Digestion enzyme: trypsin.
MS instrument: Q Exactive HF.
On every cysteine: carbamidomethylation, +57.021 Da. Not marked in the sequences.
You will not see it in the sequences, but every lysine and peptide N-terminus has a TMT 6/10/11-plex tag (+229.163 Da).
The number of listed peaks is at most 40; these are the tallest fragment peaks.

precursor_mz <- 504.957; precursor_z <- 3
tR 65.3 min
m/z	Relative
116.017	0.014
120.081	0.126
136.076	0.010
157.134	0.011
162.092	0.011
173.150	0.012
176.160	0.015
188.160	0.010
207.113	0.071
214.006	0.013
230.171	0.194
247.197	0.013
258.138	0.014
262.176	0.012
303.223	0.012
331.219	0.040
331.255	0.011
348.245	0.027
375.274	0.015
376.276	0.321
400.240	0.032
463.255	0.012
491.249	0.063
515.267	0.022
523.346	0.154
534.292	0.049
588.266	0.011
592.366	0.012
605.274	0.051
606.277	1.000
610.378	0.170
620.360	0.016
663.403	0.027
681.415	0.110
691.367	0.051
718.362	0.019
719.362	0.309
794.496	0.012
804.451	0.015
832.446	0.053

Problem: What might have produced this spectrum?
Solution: TCDLLASFK
Conf.: secure, 99%

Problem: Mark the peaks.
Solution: {"b3+": 606.28, "y1+": 376.28, "b4+": 719.36, "tag ion": 230.17, "y3+": 610.38, "y2+": 523.35, "imm F": 120.08, "y4+": 681.42, "b2+": 491.25, "b5+": 832.45, "a4+": 691.37, "b1+": 331.22, "y4-H2O+": 663.40, "a5+": 804.45, "y5+": 794.50, "a1+": 303.22, "y2++": 262.18, "a2+": 463.26, "y3-H2O+": 592.37, "b3-H2O+": 588.27}

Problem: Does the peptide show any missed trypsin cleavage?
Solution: Zero missed sites.

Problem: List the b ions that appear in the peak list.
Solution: b1, b2, b3, b4 and b5.